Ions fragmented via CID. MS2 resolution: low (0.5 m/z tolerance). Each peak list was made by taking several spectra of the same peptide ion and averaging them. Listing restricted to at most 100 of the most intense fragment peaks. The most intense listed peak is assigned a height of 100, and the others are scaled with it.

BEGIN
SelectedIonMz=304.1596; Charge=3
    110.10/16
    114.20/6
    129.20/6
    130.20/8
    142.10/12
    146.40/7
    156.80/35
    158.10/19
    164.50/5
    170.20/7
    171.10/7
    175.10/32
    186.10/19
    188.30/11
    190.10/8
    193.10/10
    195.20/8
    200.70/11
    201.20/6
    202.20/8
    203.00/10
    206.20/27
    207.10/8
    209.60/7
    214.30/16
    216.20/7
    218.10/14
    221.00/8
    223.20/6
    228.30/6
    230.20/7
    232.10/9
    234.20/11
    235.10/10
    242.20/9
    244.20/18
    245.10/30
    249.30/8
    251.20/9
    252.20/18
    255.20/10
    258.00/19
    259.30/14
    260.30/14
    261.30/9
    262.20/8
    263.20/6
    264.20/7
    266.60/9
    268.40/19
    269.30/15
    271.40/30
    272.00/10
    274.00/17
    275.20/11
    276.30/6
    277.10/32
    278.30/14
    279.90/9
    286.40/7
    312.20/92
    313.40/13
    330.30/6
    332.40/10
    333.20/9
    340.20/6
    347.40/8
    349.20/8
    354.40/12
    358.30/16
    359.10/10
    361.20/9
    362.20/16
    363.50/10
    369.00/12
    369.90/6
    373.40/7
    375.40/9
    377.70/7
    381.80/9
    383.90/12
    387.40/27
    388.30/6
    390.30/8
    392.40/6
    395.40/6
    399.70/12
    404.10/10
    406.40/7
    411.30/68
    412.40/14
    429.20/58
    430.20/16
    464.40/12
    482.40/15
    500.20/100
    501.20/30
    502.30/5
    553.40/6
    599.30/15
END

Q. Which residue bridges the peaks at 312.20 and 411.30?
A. The peaks are 99.10 apart, matching valine (V) with residue mass 99.07.

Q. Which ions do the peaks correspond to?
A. 175.10 (y(1) +R), 312.20 (y(2) +H), 156.80 (y(2)²⁺), 411.30 (y(3) +V), 553.40 (y(5) +AA), 277.10 (y(5)²⁺), 387.40 (y(7)²⁺ +GY), 429.20 (b(4)), 500.20 (b(5) +A), 599.30 (b(6) +V), 158.10 (y(1)-NH3), 340.20 (b(3)-H2O), 110.10 (imm. H), 412.40 (y(3)+i), 430.20 (b(4)+i), 501.20 (b(5)+i)

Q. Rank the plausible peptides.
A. HGYAAVHR - near certain

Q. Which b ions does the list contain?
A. b4, b5 and b6.